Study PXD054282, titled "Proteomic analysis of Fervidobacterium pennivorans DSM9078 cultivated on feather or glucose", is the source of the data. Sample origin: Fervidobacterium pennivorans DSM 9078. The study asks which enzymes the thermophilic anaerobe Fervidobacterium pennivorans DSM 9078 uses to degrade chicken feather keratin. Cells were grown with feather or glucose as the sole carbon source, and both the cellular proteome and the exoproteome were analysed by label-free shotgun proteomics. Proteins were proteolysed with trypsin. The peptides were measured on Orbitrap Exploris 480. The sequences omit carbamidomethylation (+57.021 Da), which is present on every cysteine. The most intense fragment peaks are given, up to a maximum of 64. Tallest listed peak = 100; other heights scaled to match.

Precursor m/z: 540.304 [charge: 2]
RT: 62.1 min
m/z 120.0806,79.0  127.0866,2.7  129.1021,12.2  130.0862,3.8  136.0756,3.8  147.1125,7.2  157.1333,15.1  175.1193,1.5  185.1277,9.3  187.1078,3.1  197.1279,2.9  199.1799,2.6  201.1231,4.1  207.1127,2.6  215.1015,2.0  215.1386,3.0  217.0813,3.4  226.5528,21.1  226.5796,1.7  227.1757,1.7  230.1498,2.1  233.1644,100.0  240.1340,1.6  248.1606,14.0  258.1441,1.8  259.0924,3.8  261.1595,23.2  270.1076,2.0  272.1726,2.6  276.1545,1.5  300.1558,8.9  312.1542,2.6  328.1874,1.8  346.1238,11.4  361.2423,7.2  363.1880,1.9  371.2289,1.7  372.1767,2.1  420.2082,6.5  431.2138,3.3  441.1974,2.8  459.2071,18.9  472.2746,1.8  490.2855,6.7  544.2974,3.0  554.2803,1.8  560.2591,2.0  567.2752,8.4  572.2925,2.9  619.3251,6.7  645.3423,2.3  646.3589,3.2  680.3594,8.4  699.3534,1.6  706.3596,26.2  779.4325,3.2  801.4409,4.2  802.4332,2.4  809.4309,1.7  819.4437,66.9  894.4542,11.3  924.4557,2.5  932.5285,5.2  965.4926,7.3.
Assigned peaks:
* 147.1125 = y1 +K
* 248.1606 = y2 +T
* 361.2423 = y3 +I
* 490.2855 = y4 +E
* 619.3251 = y5 +E
* 706.3596 = y6 +S
* 819.4437 = y7 +L
* 932.5285 = y8 +I
* 261.1595 = b2 +FI
* 129.1021 = y1-H2O
* 130.0862 = y1-NH3
* 230.1498 = y2-H2O
* 472.2746 = y4-H2O
* 801.4409 = y7-H2O
* 233.1644 = a2
* 197.1279 = int IT-H2O
* 199.1799 = int IL-CO
* 201.1231 = int LS
* 215.1386 = int IT
* 217.0813 = int SE
* 227.1757 = int IL
* 259.0924 = int EE
* 346.1238 = int SEE
* 372.1767 = int EEI
* 459.2071 = int LSEE
* 120.0806 = imm(F)
Assignment: FILSEEITK
Confidence in the match: 99%
Share of listed intensity explained: 72%
Backbone bonds with an ion: 8 of 8
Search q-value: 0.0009
Protein: Reverse gyrase (rgy, H9UDK4)
Residues whose order the peaks leave open: none
Another precursor seems to contribute: LADVLFGSEK (2+, m/z 539.79): b2 185.1277, y2 276.1545, b3 300.1558, y3 363.1880, y4 420.2082, y5 567.2752, y6 680.3594, y7 779.4325, y8 894.4542, y9 965.4926